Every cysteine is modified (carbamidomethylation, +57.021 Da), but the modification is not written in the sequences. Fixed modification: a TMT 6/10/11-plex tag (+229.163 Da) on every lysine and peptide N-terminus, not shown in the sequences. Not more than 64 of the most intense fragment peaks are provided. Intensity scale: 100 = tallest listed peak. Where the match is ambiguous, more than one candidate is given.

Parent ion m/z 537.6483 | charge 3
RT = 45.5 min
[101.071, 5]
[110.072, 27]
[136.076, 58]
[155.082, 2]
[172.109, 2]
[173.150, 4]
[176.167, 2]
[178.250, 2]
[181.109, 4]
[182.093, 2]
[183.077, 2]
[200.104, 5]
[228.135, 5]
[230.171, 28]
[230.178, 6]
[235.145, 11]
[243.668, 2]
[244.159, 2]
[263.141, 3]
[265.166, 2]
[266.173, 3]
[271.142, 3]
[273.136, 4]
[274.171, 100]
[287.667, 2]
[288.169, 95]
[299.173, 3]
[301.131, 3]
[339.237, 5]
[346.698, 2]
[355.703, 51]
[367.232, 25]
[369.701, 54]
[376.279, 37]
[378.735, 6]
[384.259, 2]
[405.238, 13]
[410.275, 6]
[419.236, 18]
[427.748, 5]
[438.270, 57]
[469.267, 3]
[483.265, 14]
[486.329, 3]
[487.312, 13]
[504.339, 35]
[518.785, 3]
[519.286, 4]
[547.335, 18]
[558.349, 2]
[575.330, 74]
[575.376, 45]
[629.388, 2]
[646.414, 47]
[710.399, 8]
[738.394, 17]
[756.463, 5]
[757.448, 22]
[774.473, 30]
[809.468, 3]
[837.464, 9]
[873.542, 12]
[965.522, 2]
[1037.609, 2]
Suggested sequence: HAHYVQAAQK
ID confidence: 99%
Modified residues: only the fixed ones | Molecular formula: C67[13C]8H117N19[15N]2O18 | Monoisotopic mass: 1609.9095 Da | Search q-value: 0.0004 | Source protein: Binding-protein-dependent transport systems inner membrane component (Dhaf_1273, B8G212) | Protein positions: 173-182 | Order not fixed by the main ion series: none
Marked peaks: imm Q (101.071), imm H (110.072), imm Y (136.076), internal QA-28 (172.109), internal QA (200.104), internal VQ (228.135), cleaved tag (230.171), internal YV-28 (235.145), y2-17^2 (244.159), internal YV (263.141), internal QAA (271.142), internal HY-28 (273.136), b3^2 (288.169), internal VQA (299.173), internal HY (301.131), a1 (339.237), b1 (367.232), b4^2 (369.701), y1 (376.279), a2 (410.275), b5^2 (419.236), b2 (438.270), b6^2 (483.265), y2-18 (486.329), y2-17 (487.312), y2 (504.339), b7^2 (518.785), a3 (547.335), y3-17 (558.349), b3 (575.330), y3 (575.376), y4-17 (629.388), y4 (646.414), a4 (710.399), b4 (738.394), y5-17 (757.448), y5 (774.473), a5 (809.468), b5 (837.464), y6 (873.542), b6 (965.522)

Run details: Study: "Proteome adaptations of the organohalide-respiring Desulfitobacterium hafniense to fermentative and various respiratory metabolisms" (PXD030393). Species of origin: Desulfitobacterium hafniense DCB-2. Cell pellets sonicated, SDS-solubilised, FASP digestion with Lys-C/trypsin, TMT10plex labelling, pooled, OFF-Gel fractionation into 12 fractions; nano RP C18 LC on Orbitrap Fusion Lumos, top-speed DDA with HCD. Experimental condition: strain: DCB-2; material: cells; extract: OFF-Gel peptide fraction; fraction: 12. Enzyme used for proteolysis: trypsin. Note that the data were acquired on Orbitrap Fusion Lumos with HCD fragmentation.